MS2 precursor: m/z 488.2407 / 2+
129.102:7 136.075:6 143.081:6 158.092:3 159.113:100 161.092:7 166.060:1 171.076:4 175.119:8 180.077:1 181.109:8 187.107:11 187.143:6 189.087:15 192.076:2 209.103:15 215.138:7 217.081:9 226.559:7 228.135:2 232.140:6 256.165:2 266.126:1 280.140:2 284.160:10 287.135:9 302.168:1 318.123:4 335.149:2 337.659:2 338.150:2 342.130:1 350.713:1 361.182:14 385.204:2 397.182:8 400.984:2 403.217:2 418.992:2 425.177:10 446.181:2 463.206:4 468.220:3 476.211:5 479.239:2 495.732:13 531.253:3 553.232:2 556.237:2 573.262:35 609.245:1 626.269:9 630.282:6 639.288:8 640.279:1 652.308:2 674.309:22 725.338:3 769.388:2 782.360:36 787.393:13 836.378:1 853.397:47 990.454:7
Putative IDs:
  STITPDEGR (almost certain)
Modifications: none; Elemental formula: C39H66N12O17; Theoretical neutral mass: 974.4669 Da; Matched intensity: 31%; Backbone bonds with an ion: 7 of 8; Protein: LuxR family transcriptional regulator (CBS1_07530, A0ABX5QSV3); Location: 327-335; Organism: Fervidobacterium changbaicum
Labelled peaks: y1 (175.12), y2 (232.14), y3 (361.18), y4 (476.21), y5 (573.26), y5++ (287.14), y6 (674.31), y6++ (337.66), y7 (787.39), b2 (189.09), b3 (302.17), b4 (403.22), y1-NH3 (158.09), y5-NH3 (556.24), y7-H2O (769.39), b2-H2O (171.08), b3-H2O (284.16), b4-H2O (385.20), a2 (161.09), precursor-H2O++ (479.24), internal-PDE (342.13)

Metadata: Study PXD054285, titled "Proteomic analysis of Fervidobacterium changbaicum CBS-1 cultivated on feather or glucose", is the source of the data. This sample is of Fervidobacterium changbaicum origin. Conditions of this sample: strain: CBS-1; genome: CP026721. enzyme=trypsin. Instrument of acquisition: Orbitrap Exploris 480.